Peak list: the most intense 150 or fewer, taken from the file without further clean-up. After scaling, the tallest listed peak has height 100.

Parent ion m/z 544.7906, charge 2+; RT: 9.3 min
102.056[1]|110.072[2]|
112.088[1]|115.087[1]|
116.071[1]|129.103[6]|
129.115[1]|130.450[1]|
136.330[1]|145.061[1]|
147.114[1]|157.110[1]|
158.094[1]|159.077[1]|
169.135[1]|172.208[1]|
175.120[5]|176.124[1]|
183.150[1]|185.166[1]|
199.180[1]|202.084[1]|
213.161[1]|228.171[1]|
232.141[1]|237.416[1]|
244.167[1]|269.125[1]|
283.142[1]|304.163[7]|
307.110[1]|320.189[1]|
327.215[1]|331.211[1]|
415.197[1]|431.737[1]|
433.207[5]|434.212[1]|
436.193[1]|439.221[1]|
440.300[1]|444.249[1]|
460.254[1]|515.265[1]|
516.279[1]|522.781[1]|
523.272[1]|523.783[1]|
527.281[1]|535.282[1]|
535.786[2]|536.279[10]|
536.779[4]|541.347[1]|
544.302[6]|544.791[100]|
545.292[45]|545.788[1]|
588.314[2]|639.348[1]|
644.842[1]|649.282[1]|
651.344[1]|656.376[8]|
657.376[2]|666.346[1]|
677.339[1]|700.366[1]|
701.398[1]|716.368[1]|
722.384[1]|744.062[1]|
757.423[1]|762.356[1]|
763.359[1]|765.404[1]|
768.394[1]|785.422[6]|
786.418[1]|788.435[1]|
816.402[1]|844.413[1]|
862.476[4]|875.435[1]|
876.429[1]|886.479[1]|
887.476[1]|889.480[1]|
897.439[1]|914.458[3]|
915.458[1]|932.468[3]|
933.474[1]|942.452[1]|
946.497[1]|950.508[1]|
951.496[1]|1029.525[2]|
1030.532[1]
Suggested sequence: RGLITDEER, 99%
Modifications: none
Monoisotopic mass: 1087.5622 Da
Mass error: +4.1 ppm
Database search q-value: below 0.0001
Species: Acididesulfobacillus acetoxydans
Observed mass: 1087.567 Da
Order not fixed by the main ion series: G2-L3
Peak assignments:
- 102.06: Imm-E
- 112.09: Imm-R-NH3
- 129.12: a1+
- 157.11: y1-H2O+
- 158.09: y1-NH3+
- 175.12: y1+
- 176.12: y1+ iso1
- 304.16: y2+
- 327.22: b3+
- 415.20: y3-H2O+
- 433.21: y3+
- 434.21: y3+ iso1
- 440.30: b4+
- 535.79: precursor-H2O++
- 536.28: precursor-NH3++
- 536.78: precursor-NH3++ iso1
- 541.35: b5+
- 544.79: precursor++
- 545.29: precursor++ iso1
- 639.35: b6-NH3+
- 649.28: y5+
- 656.38: b6+
- 657.38: b6+ iso1
- 757.42: a7+
- 768.39: b7-NH3+
- 785.42: b7+
- 786.42: b7+ iso1
- 897.44: b8-NH3+
- 914.46: b8+
- 915.46: b8+ iso1
- 932.47: y8+
- 933.47: y8+ iso1
Likely co-fragmented peptide: GSGTSIQEVGR, 2+, precursor 545.78. Ions: b2+ 145.06, b3+ 202.08, y2+ 232.14, y3+ 331.21, y4+ 460.25, y5+ 588.31, y6+ 701.40, y7+ 788.44, y8+ 889.48, y9+ 946.50

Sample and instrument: The sample derives from Acididesulfobacillus acetoxydans. Conditions of this sample: strain: DSM 29876; material: cells; medium: anoxic basal medium with glycerol and yeast extract; time: mid-exponential phase; treatment: nitrate as electron acceptor (20 mM nitrate). Cleavage enzyme: trypsin. Fragmentation: HCD; instrument: Orbitrap Exploris 480.